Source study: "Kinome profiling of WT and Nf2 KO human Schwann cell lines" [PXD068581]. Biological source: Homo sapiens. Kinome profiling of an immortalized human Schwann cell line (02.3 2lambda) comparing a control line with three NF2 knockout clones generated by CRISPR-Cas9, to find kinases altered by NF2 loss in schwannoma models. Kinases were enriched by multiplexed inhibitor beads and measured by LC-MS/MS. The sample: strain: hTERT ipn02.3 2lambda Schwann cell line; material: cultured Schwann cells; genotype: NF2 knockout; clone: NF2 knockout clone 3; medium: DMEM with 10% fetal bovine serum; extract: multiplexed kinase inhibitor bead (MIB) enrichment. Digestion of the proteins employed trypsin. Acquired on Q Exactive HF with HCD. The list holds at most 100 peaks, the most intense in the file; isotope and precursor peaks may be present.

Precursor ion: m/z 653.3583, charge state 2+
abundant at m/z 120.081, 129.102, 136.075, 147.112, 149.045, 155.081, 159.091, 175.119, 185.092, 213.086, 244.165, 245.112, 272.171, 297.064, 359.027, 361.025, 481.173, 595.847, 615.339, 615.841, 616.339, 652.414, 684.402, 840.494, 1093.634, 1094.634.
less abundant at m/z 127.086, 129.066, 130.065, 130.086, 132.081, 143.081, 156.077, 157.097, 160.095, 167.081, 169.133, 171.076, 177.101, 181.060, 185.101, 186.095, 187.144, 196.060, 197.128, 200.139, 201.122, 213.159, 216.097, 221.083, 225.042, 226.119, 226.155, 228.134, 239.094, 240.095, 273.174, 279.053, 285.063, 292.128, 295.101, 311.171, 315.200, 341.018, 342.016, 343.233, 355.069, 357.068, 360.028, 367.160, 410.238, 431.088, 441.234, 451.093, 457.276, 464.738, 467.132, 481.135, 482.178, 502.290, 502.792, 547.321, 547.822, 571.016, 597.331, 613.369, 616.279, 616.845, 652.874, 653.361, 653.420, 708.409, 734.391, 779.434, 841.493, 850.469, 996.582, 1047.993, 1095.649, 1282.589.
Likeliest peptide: DPPGVGVAGVAAAPK, 0.99
Formula: C58H96N16O18
Theoretical neutral mass: 1304.7089 Da
Precursor error: -5.2 ppm
Explained intensity: 32%
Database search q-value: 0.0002
Measured neutral mass: 1304.702 Da
Order not fixed by the main ion series: G6-V7, G9-V10
Annotation:
* 185.092 = a2
* 1093.634 = y13
* 244.165 = y2
* 213.086 = b2
* 840.494 = y10
* 147.112 = y1
* 1094.634 = y13+i
* 684.402 = y8
* 129.102 = y1-H2O
* 595.847 = y14^2
* 367.160 = b4
* 292.128 = b3-H2O
* 226.155 = y2-H2O
* 547.321 = y13^2
* 613.369 = y7
* 228.134 = internal-GVA
* 410.238 = internal-PGVGV
* 653.361 = precursor^2
* 457.276 = y5
* 315.200 = y3
* 996.582 = y12
* 547.822 = y13^2+i
* 130.086 = y1-NH3
* 311.171 = internal-PGVG
* 841.493 = y10+i
* 186.095 = a2+i